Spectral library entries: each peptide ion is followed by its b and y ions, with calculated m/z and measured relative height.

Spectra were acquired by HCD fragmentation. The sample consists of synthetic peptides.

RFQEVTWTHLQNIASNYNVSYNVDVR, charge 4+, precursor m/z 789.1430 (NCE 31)
175.119 9 y1
274.187 49 y2
383.198 3 y6^2
389.214 11 y3
488.283 7 y4
514.260 4 b12^3
524.764 2 b8^2
575.634 2 b14^3
593.294 9 b9^2
602.326 26 y5
604.644 1 b15^3
649.836 9 b10^2
660.346 4 b5
697.013 11 b17^3
713.865 16 b11^2
735.027 2 b18^3
761.394 4 b6
765.389 40 y6
768.050 10 b19^3
770.886 56 b12^2
827.428 46 b13^2
852.421 100 y7
862.947 36 b14^2
906.463 15 b15^2
947.473 6 b7
951.489 23 y8
963.484 41 b16^2
1045.016 11 b17^2
1048.521 11 b8
1053.522 2 y18^2
1065.532 16 y9
1102.038 15 b18^2
1151.572 2 b19^2
1185.580 3 b9
1298.664 4 b10
1426.723 2 b11

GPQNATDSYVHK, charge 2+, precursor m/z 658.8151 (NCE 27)
147.113 27 y1
155.081 23 b2
283.140 17 b3
284.172 51 y2
383.240 15 y3
397.183 26 b4
468.220 30 b5
546.303 10 y4
569.268 5 b6
581.778 10 y10^2
585.762 9 b11^2
630.304 33 y11^2
633.336 30 y5
684.295 11 b7
748.362 32 y6
771.327 3 b8
849.410 100 y7
920.447 50 y8
934.390 3 b9
1033.458 10 b10
1034.490 87 y9
1162.549 19 y10
1170.517 18 b11

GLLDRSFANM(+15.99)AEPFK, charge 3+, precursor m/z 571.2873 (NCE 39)
147.113 35 y1
171.113 17 b2
294.181 33 y2
391.234 100 y3
520.277 9 y4
535.752 2 y9^2
555.325 7 b5
561.274 2 b10^2
591.314 21 y5
642.357 7 b6
657.319 4 y11^2
714.832 2 y12^2
738.349 4 y6
789.425 9 b7
852.392 2 y7
860.462 16 b8
923.429 2 y8
974.505 15 b9
1070.498 9 y9

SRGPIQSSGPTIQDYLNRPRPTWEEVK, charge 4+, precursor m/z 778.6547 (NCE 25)
147.113 28 y1
244.140 4 b2
246.181 70 y2
320.182 5 b6^2
363.698 4 b7^2
375.224 6 y3
435.725 4 b9^2
511.299 9 b5
563.302 23 y13^3
639.357 8 b6
748.059 15 y18^3
767.066 22 y19^3
774.409 67 b21^3
796.077 6 y20^3
813.421 9 b8
870.443 11 b9
901.963 4 y14^2
913.132 11 b24^3
956.146 99 b25^3
956.826 100 y25^3
965.992 8 y15^2
989.169 33 b26^3
1121.584 11 y18^2
1150.095 7 y19^2
1237.127 5 y21^2
1424.713 5 b14

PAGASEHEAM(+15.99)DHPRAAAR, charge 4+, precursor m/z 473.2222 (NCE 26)
169.097 12 b2
175.119 1 y1
226.119 2 b3
297.156 2 b4
321.196 3 y6^2
325.648 12 b7^2
389.725 59 y7^2
390.170 10 b8^2
425.688 3 b9^2
447.239 2 y8^2
459.886 10 y12^3
502.900 2 y13^3
513.230 4 b6
520.756 4 y9^2
531.911 7 y14^3
555.590 5 y15^3
556.275 21 y10^2
556.719 11 b11^2
572.590 1 b17^3
574.597 91 y16^3
598.276 100 y17^3
620.796 19 y11^2
650.289 2 b7
689.326 6 y12^2
753.847 1 y13^2
797.363 2 y14^2

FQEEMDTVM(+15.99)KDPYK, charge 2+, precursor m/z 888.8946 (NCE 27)
147.113 15 y1
276.134 74 b2
405.177 25 b3
407.229 100 y3
522.256 20 y4
751.331 37 y12^2
797.386 25 y6
815.842 20 b13^2
997.502 16 y8
1112.529 30 y9
1243.570 24 y10
1370.560 60 b11
1372.612 27 y11

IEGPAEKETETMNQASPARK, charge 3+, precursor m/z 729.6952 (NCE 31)
147.113 19 y1
243.134 70 b2
300.155 19 b3
379.219 14 y7^2
436.241 28 y8^2
471.304 71 y4
558.336 100 y5
597.288 18 b6
629.373 97 y6
757.432 50 y7
795.899 17 y14^2
815.375 19 b15^2
871.474 48 y8
944.465 22 y17^2
955.473 25 b9
972.976 79 y18^2
1037.497 32 y19^2
1084.516 20 b10
1103.563 18 y10
1185.563 22 b11

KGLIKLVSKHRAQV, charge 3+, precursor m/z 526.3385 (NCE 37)
118.086 5 y1
186.124 5 b2
246.145 2 y2
299.208 11 b3
305.675 26 y5^2
327.239 2 b6^2
369.722 7 y6^2
412.292 23 b4
413.238 15 y7^2
462.772 16 y8^2
473.283 27 y4
484.337 2 b9^2
519.314 14 y9^2
540.387 12 b5
583.362 35 y10^2
610.342 100 y5
630.917 4 b11^2
639.904 26 y11^2
653.471 9 b6
696.446 14 y12^2
724.957 65 y13^2
730.465 3 b13^2
738.437 33 y6
752.539 5 b7
825.469 90 y7
839.571 5 b8
924.537 52 y8
1037.621 34 y9
1165.716 14 y10

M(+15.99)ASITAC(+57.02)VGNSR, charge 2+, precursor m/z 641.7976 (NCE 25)
175.119 2 y1
219.080 58 b2
262.151 4 y2
306.112 18 b3
346.661 1 y6^2
376.194 4 y3
419.196 8 b4
432.703 2 y8^2
433.215 27 y4
489.245 1 y9^2
520.244 8 b5
532.284 13 y5
532.761 2 y10^2
568.280 1 y11^2
591.281 4 b6
692.314 34 y6
751.311 2 b7
763.352 43 y7
850.380 3 b8
864.399 100 y8
907.401 1 b9
977.483 38 y9
1021.444 1 b10
1064.515 49 y10
1135.552 6 y11

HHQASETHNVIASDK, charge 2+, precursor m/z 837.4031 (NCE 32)
275.125 100 b2
349.172 20 y3
403.184 12 b3
420.209 39 y4
474.221 11 b4
521.726 26 b9^2
533.293 21 y5
571.260 41 b10^2
627.802 14 b11^2
663.321 20 b12^2
764.350 15 b14^2
768.874 77 y14^2
1113.553 13 y10
1141.513 15 b10
1254.597 19 b11
1271.623 25 y12
1325.635 14 b12
1399.681 44 y13

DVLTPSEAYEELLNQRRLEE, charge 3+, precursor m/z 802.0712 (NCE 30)
148.060 1 y1
215.103 29 b2
328.187 17 b3
429.234 12 b4
546.288 1 y4
585.833 1 y9^2
650.354 2 y10^2
714.876 1 y11^2
796.407 10 y12^2
831.926 6 y13^2
896.447 4 y14^2
939.963 9 y15^2
988.490 100 y16^2
1039.013 32 y17^2
1095.556 20 y18^2

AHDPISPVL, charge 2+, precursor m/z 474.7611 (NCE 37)
132.102 23 y1
209.103 39 b2
211.095 1 b4^2
231.170 4 y2
267.637 1 b5^2
311.153 3 b6^2
324.130 100 b3
328.223 5 y3
359.680 4 b7^2
415.255 1 y4
421.183 11 b4
534.267 10 b5
621.299 26 b6
718.352 1 b7
817.420 1 b8

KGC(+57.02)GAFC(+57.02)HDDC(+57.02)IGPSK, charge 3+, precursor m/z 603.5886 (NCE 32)
147.113 31 y1
186.124 7 b2
234.145 13 y2
331.198 38 y3
388.219 64 y4
446.197 9 y8^2
459.689 17 b8^2
474.213 13 b5
501.303 9 y5
514.727 33 y9^2
517.203 32 b9^2
574.716 30 b10^2
594.742 16 y10^2
621.281 25 b6
654.731 49 b11^2
661.334 22 y6
668.276 11 y11^2
703.795 5 y12^2
711.273 12 b12^2
732.306 30 y13^2
739.784 35 b13^2
776.361 32 y7
781.312 28 b7
831.827 14 b15^2
840.832 100 y15^2
891.388 54 y8
1028.447 25 y9
1188.477 8 y10